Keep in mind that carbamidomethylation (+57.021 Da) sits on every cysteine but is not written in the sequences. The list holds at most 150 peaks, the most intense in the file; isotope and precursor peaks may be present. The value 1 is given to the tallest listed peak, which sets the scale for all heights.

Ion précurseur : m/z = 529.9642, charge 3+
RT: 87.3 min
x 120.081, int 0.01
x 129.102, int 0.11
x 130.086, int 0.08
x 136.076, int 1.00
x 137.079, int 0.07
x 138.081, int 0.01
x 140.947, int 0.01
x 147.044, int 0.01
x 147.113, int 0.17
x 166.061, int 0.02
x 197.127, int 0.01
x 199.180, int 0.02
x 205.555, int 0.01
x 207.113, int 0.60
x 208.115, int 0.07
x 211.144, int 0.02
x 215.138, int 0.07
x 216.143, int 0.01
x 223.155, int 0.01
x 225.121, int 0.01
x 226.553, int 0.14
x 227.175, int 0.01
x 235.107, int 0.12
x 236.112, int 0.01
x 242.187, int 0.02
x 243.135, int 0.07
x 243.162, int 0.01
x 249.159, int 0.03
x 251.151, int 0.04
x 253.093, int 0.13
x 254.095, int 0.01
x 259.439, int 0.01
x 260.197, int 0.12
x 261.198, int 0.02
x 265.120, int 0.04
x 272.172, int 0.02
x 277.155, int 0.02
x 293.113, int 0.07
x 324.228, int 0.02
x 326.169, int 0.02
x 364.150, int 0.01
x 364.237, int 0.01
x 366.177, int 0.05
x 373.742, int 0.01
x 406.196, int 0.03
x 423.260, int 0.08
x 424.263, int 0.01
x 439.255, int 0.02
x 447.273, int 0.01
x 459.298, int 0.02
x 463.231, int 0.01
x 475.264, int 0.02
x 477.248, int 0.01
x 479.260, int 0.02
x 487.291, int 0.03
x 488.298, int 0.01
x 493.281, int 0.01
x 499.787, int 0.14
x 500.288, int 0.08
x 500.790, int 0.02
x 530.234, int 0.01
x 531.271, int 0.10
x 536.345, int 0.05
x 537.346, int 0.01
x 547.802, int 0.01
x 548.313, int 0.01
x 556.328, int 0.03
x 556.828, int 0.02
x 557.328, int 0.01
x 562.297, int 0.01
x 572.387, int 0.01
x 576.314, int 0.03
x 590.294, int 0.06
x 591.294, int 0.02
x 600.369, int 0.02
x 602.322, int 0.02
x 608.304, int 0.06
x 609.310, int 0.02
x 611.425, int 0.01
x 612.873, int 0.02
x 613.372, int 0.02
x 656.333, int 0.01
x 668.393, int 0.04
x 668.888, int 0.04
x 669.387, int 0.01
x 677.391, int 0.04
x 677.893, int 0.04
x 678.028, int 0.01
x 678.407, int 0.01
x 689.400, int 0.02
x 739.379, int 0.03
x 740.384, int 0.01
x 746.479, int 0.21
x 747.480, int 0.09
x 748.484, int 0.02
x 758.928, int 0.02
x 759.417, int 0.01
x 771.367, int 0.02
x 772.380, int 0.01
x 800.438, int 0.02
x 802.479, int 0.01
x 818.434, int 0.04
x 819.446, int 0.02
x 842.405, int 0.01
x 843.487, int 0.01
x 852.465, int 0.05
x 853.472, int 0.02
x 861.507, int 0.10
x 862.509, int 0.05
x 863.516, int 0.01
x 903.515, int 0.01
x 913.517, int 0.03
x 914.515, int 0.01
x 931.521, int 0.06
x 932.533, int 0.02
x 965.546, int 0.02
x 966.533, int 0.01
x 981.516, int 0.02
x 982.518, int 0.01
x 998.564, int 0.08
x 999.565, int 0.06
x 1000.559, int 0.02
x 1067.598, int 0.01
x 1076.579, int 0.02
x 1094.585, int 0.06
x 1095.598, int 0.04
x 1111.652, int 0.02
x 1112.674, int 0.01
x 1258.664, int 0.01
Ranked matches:
1) AYELLHDPLLYLK (near certain)
Modified residues: none
Elemental formula: C77H118N16O20
Calculated mass: 1586.8708 Da
Bond coverage: 11 of 12
Fragment ions: 129.102 (y1-H2O), 130.086 (y1-NH3), 136.076 (imm(Y)), 137.079 (imm(Y) isotope), 138.081 (imm(Y) 2nd isotope), 147.113 (y1), 199.180 (internal LL-CO), 207.113 (a2), 208.115 (a2 isotope), 211.144 (internal PL), 215.138 (internal EL-CO), 216.143 (internal EL-CO isotope), 223.155 (internal LH-CO), 225.121 (internal EL-H2O), 227.175 (internal LL), 235.107 (b2), 236.112 (b2 isotope), 242.187 (y2-H2O), 243.135 (internal EL), 249.159 (internal LY-CO), 251.151 (internal LH), 253.093 (internal HD), 254.095 (internal HD isotope), 260.197 (y2), 261.198 (y2 isotope), 265.120 (internal YE-CO), 277.155 (internal LY), 293.113 (internal YE), 324.228 (internal PLL), 326.169 (internal DPL), 364.150 (b3), 364.237 (internal LLH), 366.177 (internal LHD), 373.742 (y6++), 406.196 (internal YEL), 423.260 (y3), 424.263 (y3 isotope), 439.255 (internal DPLL), 463.231 (internal LHDP), 479.260 (internal LLHD), 487.291 (internal PLLY), 488.298 (internal PLLY isotope), 499.787 (y8++), 500.288 (y8++ isotope), 500.790 (y8++ 2nd isotope), 536.345 (y4), 537.346 (y4 isotope), 556.328 (y9++), 556.828 (y9++ isotope), 557.328 (y9++ 2nd isotope), 612.873 (y10++), 613.372 (y10++ isotope), 668.393 (y11-H2O++), 677.391 (y11++), 677.893 (y11++ isotope), 746.479 (y6), 747.480 (y6 isotope), 748.484 (y6 2nd isotope), 758.928 (y12++), 842.405 (b7), 861.507 (y7), 862.509 (y7 isotope), 863.516 (y7 2nd isotope), 998.564 (y8), 999.565 (y8 isotope), 1111.652 (y9)

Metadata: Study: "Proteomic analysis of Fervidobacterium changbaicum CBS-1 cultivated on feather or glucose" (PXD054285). The sample comes from Fervidobacterium changbaicum. Recorded for this sample: strain: CBS-1; genome: CP026721. The digest was prepared with trypsin. The data come from Orbitrap Exploris 480.